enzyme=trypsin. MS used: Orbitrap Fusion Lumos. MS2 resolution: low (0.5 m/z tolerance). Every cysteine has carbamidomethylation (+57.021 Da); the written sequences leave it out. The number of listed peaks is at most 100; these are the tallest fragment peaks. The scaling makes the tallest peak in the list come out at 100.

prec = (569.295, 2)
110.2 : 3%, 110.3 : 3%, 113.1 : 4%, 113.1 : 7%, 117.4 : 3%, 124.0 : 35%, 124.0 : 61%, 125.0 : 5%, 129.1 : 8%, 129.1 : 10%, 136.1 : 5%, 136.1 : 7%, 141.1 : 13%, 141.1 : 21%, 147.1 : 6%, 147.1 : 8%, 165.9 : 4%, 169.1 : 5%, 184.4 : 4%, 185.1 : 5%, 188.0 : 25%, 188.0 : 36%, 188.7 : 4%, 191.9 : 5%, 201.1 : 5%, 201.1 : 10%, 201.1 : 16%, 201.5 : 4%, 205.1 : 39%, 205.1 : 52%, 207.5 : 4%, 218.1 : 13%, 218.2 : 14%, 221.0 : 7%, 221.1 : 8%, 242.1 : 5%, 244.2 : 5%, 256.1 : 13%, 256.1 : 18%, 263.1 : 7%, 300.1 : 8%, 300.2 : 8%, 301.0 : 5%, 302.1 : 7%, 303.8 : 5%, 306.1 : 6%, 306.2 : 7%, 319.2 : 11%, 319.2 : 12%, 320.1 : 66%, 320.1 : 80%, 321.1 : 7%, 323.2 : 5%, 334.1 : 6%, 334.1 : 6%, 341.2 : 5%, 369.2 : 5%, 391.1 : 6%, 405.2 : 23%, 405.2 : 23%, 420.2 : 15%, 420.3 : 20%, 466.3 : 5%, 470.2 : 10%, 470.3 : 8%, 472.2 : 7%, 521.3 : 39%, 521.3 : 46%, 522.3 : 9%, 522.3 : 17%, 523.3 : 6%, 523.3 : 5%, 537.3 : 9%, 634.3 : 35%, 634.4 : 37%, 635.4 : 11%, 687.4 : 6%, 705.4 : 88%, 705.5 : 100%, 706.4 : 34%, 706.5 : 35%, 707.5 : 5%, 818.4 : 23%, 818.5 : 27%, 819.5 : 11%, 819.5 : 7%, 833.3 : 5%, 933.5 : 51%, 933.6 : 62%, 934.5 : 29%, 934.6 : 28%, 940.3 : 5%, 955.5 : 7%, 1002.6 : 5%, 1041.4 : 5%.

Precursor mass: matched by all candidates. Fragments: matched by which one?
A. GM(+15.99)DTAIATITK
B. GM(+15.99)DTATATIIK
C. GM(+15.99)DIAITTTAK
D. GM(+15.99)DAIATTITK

C fits best. Counting the matched b and y ions gives 6 for A, 6 for B, 11 for C and 7 for D.

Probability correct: 99%
Labelled peaks: 147.1 (y1), 218.2 (y2), 319.2 (y3), 420.3 (y4), 521.3 (y5), 634.4 (y6), 705.5 (y7), 818.5 (y8), 933.6 (y9), 205.1 (b2), 320.1 (b3), 129.1 (y1-H2O), 201.1 (y2-NH3), 687.4 (y7-H2O), 188.0 (b2-NH3), 302.1 (b3-H2O), 405.2 (a4), 522.3 (y5 M+1), 635.4 (y6 M+1), 706.4 (y7 M+1), 934.5 (y9 M+1)